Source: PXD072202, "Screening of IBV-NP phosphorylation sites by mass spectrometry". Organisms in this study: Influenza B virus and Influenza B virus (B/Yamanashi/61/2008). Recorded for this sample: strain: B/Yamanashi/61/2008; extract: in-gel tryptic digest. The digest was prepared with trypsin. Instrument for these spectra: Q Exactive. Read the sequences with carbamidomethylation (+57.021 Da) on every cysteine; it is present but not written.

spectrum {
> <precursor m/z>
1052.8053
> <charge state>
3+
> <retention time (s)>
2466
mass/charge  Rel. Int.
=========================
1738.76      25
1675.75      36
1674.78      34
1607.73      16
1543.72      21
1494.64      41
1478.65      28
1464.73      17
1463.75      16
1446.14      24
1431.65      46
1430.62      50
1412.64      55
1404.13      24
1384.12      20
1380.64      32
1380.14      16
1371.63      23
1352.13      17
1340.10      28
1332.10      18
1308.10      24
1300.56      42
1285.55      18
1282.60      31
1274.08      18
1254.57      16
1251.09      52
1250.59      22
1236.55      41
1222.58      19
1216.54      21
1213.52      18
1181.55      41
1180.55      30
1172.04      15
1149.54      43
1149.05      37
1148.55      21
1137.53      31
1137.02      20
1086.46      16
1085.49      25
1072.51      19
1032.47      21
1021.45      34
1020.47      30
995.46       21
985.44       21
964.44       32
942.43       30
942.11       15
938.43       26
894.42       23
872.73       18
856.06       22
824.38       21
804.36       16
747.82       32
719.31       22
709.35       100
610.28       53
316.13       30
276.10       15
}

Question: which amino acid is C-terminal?
It is arginine (R).

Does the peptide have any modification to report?
Yes. Modification list: oxidation on M21.

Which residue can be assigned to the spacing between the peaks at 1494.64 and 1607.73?
The peaks are 113.09 apart, matching leucine or isoleucine (L/I) with residue mass 113.08.

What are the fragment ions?
276.10: int. MGS
316.13: b(3)-H2O
610.28: y(4)
709.35: y(5)
719.31: y(11)(2+)
747.82: y(12)(2+)
804.36: y(13)(2+)
824.38: y(6)
938.43: y(7)
985.44: y(26)(3+)
1021.45: y(8)-CH4SO
1137.02: y(19)(2+)
1137.53: y(19)(2+) 13C
1148.55: y(20)-CH4SO(2+)
1149.05: y(20)-CH4SO(2+) 13C
1172.04: y(20)-NH3(2+)
1180.55: y(20)(2+)
1213.52: y(9)
1236.55: y(10)-CH4SO
1250.59: y(22)-CH4SO(2+)
1251.09: y(22)-CH4SO(2+) 13C
1274.08: b(24)(2+)
1282.60: y(22)(2+)
1300.56: y(10)
1308.10: y(23)-CH4SO(2+)
1340.10: y(23)(2+)
1430.62: y(12)-CH4SO
1494.64: y(12)
1543.72: y(13)-CH4SO
1607.73: y(13)
1738.76: y(14)

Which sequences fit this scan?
{"TTMGSDGFSGLNHIMIGHSQM[Oxidation]NDVCFQR": "99%"}